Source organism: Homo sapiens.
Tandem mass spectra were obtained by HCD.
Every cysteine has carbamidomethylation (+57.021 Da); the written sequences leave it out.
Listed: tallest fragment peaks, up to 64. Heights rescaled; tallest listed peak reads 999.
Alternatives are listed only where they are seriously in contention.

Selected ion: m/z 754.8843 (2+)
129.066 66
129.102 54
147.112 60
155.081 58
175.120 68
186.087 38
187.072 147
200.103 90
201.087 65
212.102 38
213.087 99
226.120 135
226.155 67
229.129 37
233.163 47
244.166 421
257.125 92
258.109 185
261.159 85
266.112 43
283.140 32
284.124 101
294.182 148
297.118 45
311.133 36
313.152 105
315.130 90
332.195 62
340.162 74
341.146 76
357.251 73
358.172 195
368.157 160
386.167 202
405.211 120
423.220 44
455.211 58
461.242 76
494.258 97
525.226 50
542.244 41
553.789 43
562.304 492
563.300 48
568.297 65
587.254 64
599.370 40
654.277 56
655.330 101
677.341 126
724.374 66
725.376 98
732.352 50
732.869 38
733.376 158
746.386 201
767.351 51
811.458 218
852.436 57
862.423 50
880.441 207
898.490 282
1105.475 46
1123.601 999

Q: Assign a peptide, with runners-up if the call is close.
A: AGAGEPQSPDELLPK (near certain, 99%)

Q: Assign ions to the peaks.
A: 1123.601 y10+; 562.304 y10++; 244.166 y2+; 898.490 y8+; 811.458 y7+; 386.167 b5+; 358.172 a5+; 258.109 int. AGE; 368.157 b5-H2O+; 187.072 int. GE; 226.120 int. PQ; 313.152 int. PQS; 655.330 y12++; 284.124 int. GEP; 213.087 int. PD; 257.125 b4+; 315.130 int. GAGE; 200.103 b3+; 357.251 y3+; 226.155 y2-H2O+; 129.066 b2+; 568.297 int. PDELL; 147.112 y1+; 455.211 int. PDEL; 654.277 int. PQSPDE; 129.102 y1-H2O+; 553.789 y10-NH3++; 266.112 int. GEP-H2O; 186.087 int. GAG; 229.129 a4+

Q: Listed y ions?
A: y1, y2, y3, y7, y8, y10 and y12.